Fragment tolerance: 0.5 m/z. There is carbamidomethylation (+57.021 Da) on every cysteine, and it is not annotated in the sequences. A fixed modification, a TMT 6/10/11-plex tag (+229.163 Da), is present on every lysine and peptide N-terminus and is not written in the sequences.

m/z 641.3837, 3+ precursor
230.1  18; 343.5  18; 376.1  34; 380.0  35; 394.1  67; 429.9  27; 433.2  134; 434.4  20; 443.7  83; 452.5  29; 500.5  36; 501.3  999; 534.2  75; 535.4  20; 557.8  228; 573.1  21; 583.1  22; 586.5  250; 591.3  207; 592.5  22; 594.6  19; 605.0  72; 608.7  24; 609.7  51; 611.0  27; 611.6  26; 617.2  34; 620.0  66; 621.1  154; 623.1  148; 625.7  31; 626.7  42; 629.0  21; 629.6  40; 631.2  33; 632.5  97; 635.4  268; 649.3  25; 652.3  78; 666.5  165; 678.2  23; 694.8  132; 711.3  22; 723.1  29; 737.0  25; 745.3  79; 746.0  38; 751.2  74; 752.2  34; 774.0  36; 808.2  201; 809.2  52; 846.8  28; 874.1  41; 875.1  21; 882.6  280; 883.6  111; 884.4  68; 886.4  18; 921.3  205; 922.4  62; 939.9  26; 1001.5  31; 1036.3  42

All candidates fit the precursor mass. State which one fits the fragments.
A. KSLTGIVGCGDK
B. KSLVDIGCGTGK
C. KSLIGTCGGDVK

B, namely KSLVDIGCGTGK.

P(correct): 99%
Ion assignments: 433.2 y2 | 443.7 b4^2 | 501.3 b5^2 | 534.2 y3 | 535.4 y3 13C | 557.8 b6^2 | 586.5 b7^2 | 591.3 y4 | 592.5 y4 13C | 635.4 precursor-18^3 | 666.5 b8^2 | 694.8 b9^2 | 745.3 b10^2 | 751.2 y5 | 752.2 y5 13C | 774.0 b11^2 | 808.2 y6 | 809.2 y6 13C | 886.4 b4 | 921.3 y7 | 922.4 y7 13C | 1001.5 b5 | 1036.3 y8